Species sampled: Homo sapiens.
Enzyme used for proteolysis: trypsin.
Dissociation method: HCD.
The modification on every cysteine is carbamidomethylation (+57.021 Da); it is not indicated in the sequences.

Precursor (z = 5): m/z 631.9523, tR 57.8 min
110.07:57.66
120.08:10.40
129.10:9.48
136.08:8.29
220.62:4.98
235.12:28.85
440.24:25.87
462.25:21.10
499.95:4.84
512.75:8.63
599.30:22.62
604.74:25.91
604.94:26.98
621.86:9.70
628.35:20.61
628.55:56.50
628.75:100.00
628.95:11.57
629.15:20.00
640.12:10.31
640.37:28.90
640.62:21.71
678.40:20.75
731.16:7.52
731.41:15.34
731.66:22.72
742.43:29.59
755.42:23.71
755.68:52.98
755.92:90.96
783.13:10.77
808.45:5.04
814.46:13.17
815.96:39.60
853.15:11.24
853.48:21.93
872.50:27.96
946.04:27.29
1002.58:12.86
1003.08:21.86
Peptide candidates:
* HPGGLHPDNVKLFLFQLLRGLSYIHQR (probable)
PTMs: none | Formula: C147H227N43O35 | Bonds covered: 12 of 26 | Species: Homo sapiens
Annotation: imm. H 110.07, imm. F 120.08, imm. Y 136.08, y3^2 220.62, b2 235.12, y3 440.24, b5 462.25, b10^2 512.75, b6 599.30, y10^2 621.86, precursor-H2O^5 628.35, precursor-NH3^5 628.55, precursor-NH3^5+i 628.75, precursor-NH3^5+2i 628.95, precursor-NH3^5+3i 629.15, y11^2 678.40, y12^2 742.43, y13^2 815.96, y21^3 853.15, y21^3+i 853.48, y14^2 872.50, y15^2 946.04, y16^2 1002.58, y16^2+i 1003.08